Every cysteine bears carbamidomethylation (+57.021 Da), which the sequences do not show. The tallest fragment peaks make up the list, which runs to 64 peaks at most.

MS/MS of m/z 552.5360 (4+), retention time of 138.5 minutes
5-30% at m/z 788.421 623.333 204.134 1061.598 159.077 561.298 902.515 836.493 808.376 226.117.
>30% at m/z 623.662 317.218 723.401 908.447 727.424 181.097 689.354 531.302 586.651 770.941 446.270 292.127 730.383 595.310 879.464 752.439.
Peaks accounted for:
  159.077 b2+
  204.134 y2+
  226.117 int PQ
  292.127 int YQ
  317.218 y3+
  531.302 y9++
  586.651 y15+++
  595.310 y5+
  723.401 y6+
  730.383 y12++
  836.493 y7+
  879.464 y15++
  1061.598 y9+
Likeliest peptide: GTYQANLHFNPQIKYDLGK (prob. 0.99)
Modifications: none
Mass error: -1.0 ppm
Backbone bonds with an ion: 9 of 18
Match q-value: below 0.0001
Protein's organism: Pseudomonas putida
Stretches of unproven order: G1-T2, Y3-Q4, A5-L7, H8-N10, P11-Q12, Y15-D16, G18-K19
Looks chimeric with: GRGPVATILVQDGTLR, 3+, precursor 551.65. Ions: y4+ 446.270, y5+ 561.298, y6+ 689.354, b8+ 752.439, y7+ 788.421

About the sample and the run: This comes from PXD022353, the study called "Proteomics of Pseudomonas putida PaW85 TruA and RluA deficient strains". Taxon: Pseudomonas putida KT2440. Experimental condition: strain: PaW85 (KT2440 isogenic); material: whole cells; genotype: truA deletion; medium: M9 glucose + casamino acids; time: mid-log phase. The sample was digested using trypsin. The spectra were recorded on LTQ Orbitrap XL.